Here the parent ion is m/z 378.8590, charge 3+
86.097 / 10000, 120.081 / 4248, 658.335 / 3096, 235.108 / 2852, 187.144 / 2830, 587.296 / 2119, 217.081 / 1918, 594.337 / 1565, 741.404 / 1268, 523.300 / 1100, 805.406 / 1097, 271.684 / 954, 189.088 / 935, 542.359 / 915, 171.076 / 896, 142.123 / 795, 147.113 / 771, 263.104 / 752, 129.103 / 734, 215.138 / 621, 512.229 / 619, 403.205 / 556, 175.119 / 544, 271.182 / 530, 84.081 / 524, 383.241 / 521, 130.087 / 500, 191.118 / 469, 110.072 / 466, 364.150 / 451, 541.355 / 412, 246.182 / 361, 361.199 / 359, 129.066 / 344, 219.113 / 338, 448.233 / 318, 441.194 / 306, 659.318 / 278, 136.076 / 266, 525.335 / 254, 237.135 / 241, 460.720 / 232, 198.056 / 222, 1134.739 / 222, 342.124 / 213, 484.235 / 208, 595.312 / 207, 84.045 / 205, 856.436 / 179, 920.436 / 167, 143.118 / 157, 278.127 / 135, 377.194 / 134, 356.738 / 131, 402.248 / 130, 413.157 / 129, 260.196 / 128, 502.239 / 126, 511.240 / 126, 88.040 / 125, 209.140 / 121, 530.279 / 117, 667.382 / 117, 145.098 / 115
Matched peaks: 86.097 Imm-L/I | 120.081 Imm-F | 658.335 y6 | 235.108 int. DF-CO | 187.144 a2 | 587.296 y5 | 217.081 int. TD | 594.337 y6-CH4SO | 741.404 y7-CH4SO | 523.300 y5-CH4SO | 805.406 y7 | 189.088 int. TD-CO | 147.113 y1 | 263.104 int. DF | 129.103 y1-H2O | 215.138 b2 | 403.205 y7²⁺ | 84.081 Imm-K-NH3 | 383.241 y3 | 130.087 y1-NH3 | 191.118 int. FA-CO | 110.072 Imm-H | 364.150 int. TDF | 246.182 y2 | 129.066 int. AG | 219.113 int. FA | 441.194 int. GM[Oxidation]HV | 237.135 int. HV | 460.720 y8²⁺ | 342.124 int. GM[Oxidation]H | 856.436 y8-CH4SO | 920.436 y8 | 502.239 y9-H2O²⁺ | 511.240 y9²⁺ | 88.040 Imm-D | 209.140 int. HV-CO | 530.279 y4
Putative peptide: ITDFAGM[Oxidation]HVK, secure
Mods: oxidation on M7; Chemical formula: C50H79N13O15S; Calculated monoisotopic mass: 1133.5539 Da; Precursor error: +1.1 ppm; Intensity explained: 82%; Bond coverage: 9 of 9; Organism: Sordaria macrospora; Residues whose order the peaks leave open: none

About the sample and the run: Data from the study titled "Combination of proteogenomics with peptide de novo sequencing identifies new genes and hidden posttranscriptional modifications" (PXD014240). Organism of origin: Sordaria macrospora. Sample details: strain: R19027 (wild type); genotype: wild type; genome: PRJNA391581; material: mycelium; time: 7 days; medium: BMM liquid medium; method: trypsin digestion, pH 8. Enzyme: trypsin.